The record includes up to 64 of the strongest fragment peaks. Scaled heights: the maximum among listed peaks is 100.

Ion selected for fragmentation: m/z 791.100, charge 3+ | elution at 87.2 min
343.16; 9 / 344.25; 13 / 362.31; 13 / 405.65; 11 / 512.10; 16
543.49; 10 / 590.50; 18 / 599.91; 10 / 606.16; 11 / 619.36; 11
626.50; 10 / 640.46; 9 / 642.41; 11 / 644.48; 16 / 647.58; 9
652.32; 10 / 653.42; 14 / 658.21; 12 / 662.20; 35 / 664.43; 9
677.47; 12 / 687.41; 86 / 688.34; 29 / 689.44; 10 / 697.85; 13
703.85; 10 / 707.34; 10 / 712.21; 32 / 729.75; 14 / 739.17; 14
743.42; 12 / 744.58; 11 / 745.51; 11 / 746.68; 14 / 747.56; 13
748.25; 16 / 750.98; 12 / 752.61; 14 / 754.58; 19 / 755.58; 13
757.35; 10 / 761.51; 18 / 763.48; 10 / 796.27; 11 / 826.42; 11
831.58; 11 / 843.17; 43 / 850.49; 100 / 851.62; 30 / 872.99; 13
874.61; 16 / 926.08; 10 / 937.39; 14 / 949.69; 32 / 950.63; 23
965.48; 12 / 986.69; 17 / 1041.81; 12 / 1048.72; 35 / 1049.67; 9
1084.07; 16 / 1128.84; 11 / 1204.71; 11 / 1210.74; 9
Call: VDEVGAEALGRLLVVYPWTQR [90%]
Annotation:
590.50,y(4)
687.41,y(5)
850.49,y(6)
949.69,y(7)
1048.72,y(8)
965.48,y(17)(2+)
344.25,b(3)
1210.74,b(12)
606.16,b(12)(2+)
662.20,b(13)(2+)
712.21,b(14)(2+)
761.51,b(15)(2+)
843.17,b(16)(2+)
688.34,y(5) 13C
851.62,y(6) 13C
950.63,y(7) 13C
1049.67,y(8) 13C

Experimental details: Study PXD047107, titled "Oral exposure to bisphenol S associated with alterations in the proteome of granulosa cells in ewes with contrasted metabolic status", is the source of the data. Sample from Ovis aries. Sample conditions: strain: Ile-de-France; material: granulosa cells from preovulatory follicles; fraction: gel band 4. Protease: trypsin. The experiment used LTQ Orbitrap Velos as its mass spectrometer. Low-resolution MS/MS; allow 0.5 m/z on fragment masses.